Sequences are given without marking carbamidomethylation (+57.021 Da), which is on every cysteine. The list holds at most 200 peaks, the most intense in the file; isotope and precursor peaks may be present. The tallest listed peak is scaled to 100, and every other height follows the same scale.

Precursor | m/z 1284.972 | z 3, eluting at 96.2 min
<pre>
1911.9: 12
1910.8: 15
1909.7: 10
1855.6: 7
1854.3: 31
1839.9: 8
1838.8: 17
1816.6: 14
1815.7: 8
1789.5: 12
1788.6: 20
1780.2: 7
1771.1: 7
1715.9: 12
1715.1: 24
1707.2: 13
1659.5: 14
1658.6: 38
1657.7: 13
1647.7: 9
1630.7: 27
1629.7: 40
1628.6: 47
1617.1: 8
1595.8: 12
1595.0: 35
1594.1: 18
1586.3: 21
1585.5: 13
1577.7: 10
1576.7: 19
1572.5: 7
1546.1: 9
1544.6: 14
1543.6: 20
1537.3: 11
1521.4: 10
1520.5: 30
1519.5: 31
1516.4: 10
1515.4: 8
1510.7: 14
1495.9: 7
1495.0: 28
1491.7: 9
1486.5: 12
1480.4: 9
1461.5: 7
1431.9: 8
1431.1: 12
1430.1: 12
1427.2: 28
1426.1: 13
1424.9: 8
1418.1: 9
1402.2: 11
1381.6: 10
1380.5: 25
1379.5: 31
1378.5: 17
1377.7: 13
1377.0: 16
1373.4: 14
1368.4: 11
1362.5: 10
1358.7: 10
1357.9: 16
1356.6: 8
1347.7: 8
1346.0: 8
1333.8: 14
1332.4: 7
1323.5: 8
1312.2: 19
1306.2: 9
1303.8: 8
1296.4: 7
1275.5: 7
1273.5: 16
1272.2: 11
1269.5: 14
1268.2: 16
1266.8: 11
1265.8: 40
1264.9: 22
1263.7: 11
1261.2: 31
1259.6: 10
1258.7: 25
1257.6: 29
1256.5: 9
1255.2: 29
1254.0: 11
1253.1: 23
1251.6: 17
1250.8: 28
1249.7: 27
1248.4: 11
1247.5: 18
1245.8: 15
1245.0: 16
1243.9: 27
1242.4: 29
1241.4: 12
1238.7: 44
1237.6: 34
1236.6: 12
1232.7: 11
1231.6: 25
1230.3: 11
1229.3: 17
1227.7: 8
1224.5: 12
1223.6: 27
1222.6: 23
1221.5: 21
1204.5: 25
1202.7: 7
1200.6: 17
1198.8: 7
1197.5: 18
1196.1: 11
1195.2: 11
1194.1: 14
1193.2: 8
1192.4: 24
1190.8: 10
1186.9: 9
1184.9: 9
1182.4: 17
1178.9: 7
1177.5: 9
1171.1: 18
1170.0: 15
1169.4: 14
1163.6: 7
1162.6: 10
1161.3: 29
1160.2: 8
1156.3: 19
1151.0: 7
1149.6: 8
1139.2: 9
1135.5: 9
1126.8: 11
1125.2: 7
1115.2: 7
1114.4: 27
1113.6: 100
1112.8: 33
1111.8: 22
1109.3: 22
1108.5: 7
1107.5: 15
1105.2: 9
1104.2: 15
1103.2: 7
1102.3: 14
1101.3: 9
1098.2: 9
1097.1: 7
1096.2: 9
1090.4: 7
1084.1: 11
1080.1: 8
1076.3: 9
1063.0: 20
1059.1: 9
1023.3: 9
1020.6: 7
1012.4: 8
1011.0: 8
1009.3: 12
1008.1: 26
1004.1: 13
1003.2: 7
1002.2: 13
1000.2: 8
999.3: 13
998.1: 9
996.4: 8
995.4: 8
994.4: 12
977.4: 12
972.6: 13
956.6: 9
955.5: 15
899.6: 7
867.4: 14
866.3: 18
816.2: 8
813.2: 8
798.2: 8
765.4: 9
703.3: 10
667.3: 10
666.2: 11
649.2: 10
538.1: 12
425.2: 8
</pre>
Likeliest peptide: DLEDETLWVEERLPLAQSADYGTNLQTVQLFMK - 0.99
Theoretical neutral mass: 3851.8928 Da
Share of listed intensity explained: 24%
Backbone bonds with an ion: 20 of 32
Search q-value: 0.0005
Neutral mass: 3851.894 Da
Matched peaks:
1628.6  b13
1238.7  y22-H2O²⁺
1265.8  b22²⁺
1629.7  b13 13C
1658.6  b29²⁺
1237.6  b21²⁺
1112.8  y20²⁺
1519.5  y26²⁺
1379.5  y12
1854.3  b32²⁺
1008.1  y18²⁺
1380.5  y12 13C
1715.1  b30²⁺
1221.5  y10
1788.6  b31²⁺
1156.3  b20²⁺
1312.2  y23²⁺
1838.8  b15
1377.0  y24²⁺
1107.5  y9
955.5  b16²⁺
972.6  y17²⁺
1657.7  y14
994.4  y8
1430.1  b25²⁺
666.2  y5
703.3  b6
765.4  y6
425.2  y3
1839.9  b15 13C
995.4  y8 13C
899.6  y16-H2O²⁺
1108.5  y9 13C

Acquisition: The enzyme used for digestion was trypsin. Fragmentation mode: CID. Fragment m/z values are accurate only to about 0.5.